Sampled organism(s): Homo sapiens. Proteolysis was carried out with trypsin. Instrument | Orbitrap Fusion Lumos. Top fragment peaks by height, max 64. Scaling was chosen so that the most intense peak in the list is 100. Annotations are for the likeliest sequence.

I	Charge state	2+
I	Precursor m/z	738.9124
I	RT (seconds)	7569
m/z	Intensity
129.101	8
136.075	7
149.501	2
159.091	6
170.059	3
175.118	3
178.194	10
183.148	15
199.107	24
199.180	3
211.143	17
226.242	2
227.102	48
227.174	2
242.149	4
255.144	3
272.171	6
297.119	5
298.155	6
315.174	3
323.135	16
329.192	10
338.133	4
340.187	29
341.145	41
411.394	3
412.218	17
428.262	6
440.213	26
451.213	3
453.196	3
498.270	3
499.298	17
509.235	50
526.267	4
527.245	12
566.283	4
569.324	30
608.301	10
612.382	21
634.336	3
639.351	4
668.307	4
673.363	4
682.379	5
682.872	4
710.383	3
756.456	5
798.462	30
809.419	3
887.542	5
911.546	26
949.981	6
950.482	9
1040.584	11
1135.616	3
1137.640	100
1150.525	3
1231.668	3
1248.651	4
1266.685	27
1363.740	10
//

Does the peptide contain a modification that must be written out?
The answer is no.

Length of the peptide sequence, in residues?
13 residues long.

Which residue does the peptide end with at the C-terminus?
Arginine, symbol R.

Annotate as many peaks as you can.
175.118 y1+, 272.171 y2+, 329.192 y3+, 428.262 y4+, 499.298 y5+, 612.382 y6+, 798.462 y7+, 911.546 y8+, 1040.584 y9+, 1137.640 y10+, 569.324 y10++, 1266.685 y11+, 1363.740 y12+, 211.143 b2+, 340.187 b3+, 566.283 b5+, 255.144 y2-NH3+, 673.363 y12-H2O++, 183.148 a2+, 199.107 internal-PE-CO, 227.102 internal-PE, 453.196 internal-PEPE, 526.267 internal-PELW, 639.351 internal-PELWL, 710.383 internal-PELWLA, 159.091 imm. W

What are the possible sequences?
IPEPELWLAVGPR, firm

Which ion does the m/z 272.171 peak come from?
The peak at m/z 272.171 is the ion y2+, which here means the last 2 residues (PR), charge 1+.

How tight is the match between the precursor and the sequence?
Calculated m/z: 738.9141; error: -2.3 ppm.

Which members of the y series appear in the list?
y1, y2, y3, y4, y5, y6, y7, y8, y9, y10, y11 and y12.